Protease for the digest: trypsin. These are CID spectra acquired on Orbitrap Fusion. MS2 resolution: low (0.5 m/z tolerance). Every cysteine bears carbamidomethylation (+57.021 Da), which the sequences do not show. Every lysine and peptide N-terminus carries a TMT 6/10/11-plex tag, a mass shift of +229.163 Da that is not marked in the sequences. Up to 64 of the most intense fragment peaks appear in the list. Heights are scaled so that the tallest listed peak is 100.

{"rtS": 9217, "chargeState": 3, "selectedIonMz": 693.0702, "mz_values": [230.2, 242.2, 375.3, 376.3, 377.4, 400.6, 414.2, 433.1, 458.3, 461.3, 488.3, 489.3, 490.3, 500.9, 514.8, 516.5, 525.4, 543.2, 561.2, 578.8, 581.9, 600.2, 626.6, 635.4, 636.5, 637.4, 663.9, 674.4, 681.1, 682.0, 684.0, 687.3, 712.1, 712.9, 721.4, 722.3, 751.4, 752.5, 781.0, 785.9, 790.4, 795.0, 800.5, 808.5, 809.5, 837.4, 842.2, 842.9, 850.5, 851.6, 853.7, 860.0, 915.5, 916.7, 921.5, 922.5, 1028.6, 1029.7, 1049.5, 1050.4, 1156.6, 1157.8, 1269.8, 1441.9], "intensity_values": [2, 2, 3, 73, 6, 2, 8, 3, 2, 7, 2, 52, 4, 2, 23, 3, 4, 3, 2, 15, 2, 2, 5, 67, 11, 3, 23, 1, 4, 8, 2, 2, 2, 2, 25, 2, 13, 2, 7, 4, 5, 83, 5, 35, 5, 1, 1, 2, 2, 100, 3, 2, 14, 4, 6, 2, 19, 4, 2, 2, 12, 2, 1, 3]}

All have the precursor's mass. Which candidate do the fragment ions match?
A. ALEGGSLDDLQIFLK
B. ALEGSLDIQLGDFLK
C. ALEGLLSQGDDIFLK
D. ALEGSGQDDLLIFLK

The answer is ALEGSLDIQLGDFLK, option B.

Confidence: confident, 99%
Peak identities: 376.3 = y1; 377.4 = y1 isotope; 414.2 = b2; 461.3 = y6^2; 489.3 = y2; 490.3 = y2 isotope; 514.8 = b8^2; 516.5 = y7-18^2; 543.2 = b3; 578.8 = b9^2; 626.6 = b10-18^2; 635.4 = b10^2; 663.9 = b11^2; 687.3 = b5; 721.4 = b12^2; 751.4 = y4; 752.5 = y4 isotope; 785.9 = b13-18^2; 790.4 = y5-18; 795.0 = b13^2; 800.5 = b6; 808.5 = y5; 809.5 = y5 isotope; 851.6 = b14^2; 915.5 = b7; 921.5 = y6; 922.5 = y6 isotope; 1028.6 = b8; 1029.7 = b8 isotope; 1049.5 = y7; 1050.4 = y7 isotope; 1156.6 = b9; 1157.8 = b9 isotope; 1269.8 = b10